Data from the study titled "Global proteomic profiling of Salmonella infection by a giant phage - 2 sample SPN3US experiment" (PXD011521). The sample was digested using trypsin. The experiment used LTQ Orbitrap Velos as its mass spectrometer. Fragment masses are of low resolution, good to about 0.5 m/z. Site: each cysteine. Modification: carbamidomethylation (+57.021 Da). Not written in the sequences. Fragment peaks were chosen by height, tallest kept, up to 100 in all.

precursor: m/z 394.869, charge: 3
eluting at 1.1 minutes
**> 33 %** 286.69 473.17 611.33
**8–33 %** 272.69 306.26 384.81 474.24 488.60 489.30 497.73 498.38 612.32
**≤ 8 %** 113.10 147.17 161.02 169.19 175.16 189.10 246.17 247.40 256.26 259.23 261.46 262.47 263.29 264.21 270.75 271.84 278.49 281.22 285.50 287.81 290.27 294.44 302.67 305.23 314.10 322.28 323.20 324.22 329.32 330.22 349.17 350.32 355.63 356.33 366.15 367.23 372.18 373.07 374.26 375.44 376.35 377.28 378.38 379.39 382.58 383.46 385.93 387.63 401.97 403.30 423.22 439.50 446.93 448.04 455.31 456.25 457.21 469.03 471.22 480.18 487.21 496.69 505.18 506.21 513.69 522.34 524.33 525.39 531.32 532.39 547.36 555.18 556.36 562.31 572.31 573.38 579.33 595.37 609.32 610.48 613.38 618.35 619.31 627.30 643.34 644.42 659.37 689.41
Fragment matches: y3 (377.28) | y4 (524.33) | y5 (611.33) | y5++ (306.26) | y9++ (497.73) | b2 (189.10) | b5 (473.17) | b6 (572.31) | b6++ (286.69) | y3 isotope (378.38) | b5 isotope (474.24) | y4 isotope (525.39) | b6 isotope (573.38) | y5 isotope (612.32)
First choice: GMVNAVSFMVK
Assignment confidence: 0.99
PTMs: none; Intensity explained: 52%; Bond coverage: 5 of 10; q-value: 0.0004; Neutral mass: 1181.585 Da; Order not fixed by the main ion series: G1-M2, V3-A5, M9-K11